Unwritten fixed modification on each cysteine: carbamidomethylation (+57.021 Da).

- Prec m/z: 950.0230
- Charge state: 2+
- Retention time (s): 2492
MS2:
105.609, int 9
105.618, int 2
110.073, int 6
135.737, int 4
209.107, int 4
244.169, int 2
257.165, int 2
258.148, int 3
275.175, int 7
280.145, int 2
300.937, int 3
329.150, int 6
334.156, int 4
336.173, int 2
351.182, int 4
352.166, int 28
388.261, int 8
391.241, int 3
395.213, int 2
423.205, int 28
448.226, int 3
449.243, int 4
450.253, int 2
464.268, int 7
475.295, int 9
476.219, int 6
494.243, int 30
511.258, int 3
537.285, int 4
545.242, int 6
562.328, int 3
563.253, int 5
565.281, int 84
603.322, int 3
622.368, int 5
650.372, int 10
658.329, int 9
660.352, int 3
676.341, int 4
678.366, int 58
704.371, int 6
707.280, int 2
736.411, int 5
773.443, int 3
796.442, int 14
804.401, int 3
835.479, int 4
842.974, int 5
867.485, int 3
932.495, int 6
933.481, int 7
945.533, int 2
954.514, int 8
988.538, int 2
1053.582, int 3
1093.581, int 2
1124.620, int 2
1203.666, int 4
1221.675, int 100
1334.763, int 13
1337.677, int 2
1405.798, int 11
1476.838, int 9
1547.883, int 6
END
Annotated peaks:
m/z 1221.675: y13
m/z 565.281: b6
m/z 678.366: b7
m/z 494.243: b5
m/z 352.166: b3
m/z 423.205: b4
m/z 796.442: y8
m/z 1334.763: y14
m/z 1405.798: y15
m/z 650.372: a7
m/z 1476.838: y16
m/z 954.514: y10
m/z 464.268: b10-H2O++
m/z 110.073: imm H
m/z 1547.883: y17
m/z 842.974: y18++
m/z 1203.666: y13-H2O
m/z 449.243: y5
m/z 334.156: b3-H2O
m/z 209.107: int. HA
m/z 351.182: int. HAAA
m/z 537.285: a6
m/z 258.148: int. AVS
m/z 562.328: y6
m/z 867.485: y9
m/z 660.352: b7-H2O
m/z 1053.582: y11
m/z 1124.620: y12
m/z 945.533: b10
m/z 280.145: int. HAA
Call: DVHAAAIPAVSAPHLGSASK [99%]
Modifications: none
Chemical formula: C83H135N25O26
Explained intensity: 75%
Backbone bonds with an ion: 13 of 19
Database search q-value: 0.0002
Order taken from the database: D1-V2, P13-H14, G16-K20

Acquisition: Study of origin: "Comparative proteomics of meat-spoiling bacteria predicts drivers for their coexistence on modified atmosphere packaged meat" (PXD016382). Experimental condition: material: bacterial cells; medium: meat simulation medium; time: exponential growth phase. Digestion of the proteins employed trypsin. Fragment spectra were generated by HCD and measured on Q Exactive HF-X.